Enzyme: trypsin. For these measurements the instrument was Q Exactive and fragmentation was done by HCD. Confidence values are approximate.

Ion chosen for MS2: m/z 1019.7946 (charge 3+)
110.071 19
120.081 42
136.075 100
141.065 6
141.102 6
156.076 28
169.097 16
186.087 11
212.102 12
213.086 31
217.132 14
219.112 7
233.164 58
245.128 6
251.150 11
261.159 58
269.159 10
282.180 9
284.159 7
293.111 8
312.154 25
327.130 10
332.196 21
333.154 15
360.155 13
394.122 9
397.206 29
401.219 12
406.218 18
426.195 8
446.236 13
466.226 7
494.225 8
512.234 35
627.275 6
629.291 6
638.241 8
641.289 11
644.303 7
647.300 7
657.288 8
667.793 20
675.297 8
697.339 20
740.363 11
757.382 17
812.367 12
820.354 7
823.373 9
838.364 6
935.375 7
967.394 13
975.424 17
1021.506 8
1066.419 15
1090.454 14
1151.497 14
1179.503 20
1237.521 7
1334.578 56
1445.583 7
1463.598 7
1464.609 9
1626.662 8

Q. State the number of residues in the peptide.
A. Its length is 25 residues.

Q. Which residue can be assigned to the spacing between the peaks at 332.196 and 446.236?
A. Difference 114.040, in line with asparagine (N) (residue mass 114.043).

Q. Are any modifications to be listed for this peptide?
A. No.

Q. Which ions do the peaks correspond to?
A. 156.076 (y1) | 269.159 (y2) | 406.218 (y3) | 697.339 (y5) | 812.367 (y6) | 975.424 (y7) | 1090.454 (y8) | 1237.521 (y9) | 1334.578 (y10) | 667.793 (y10 2+) | 1463.598 (y11) | 1626.662 (y12) | 261.159 (b2) | 332.196 (b3) | 446.236 (b4) | 757.382 (b7) | 251.150 (y2-H2O) | 641.289 (b6-NH3) | 740.363 (b7-NH3) | 233.164 (a2) | 141.102 (int. PA-CO) | 169.097 (int. PA) | 186.087 (int. AN) | 212.102 (int. NP) | 213.086 (int. PD) | 217.132 (int. PF-CO) | 219.112 (int. FA) | 245.128 (int. PF) | 282.180 (int. PAL) | 293.111 (int. YE) | 312.154 (int. PDV) | 327.130 (int. YY) | 333.154 (int. FAN) | 360.155 (int. PFD) | 394.122 (int. DDY) | 397.206 (int. PALD) | 426.195 (int. NPDV) | 512.234 (int. PALDD) | 638.241 (int. PFDYD) | 675.297 (int. PALDDY) | 110.071 (immonium H) | 120.081 (immonium F) | 136.075 (immonium Y) | 1464.609 (y11 13C)

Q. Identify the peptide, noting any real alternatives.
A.
1) IFANPDVPALDDYYEPFDYDYQHLH (0.99)

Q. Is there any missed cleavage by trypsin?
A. None.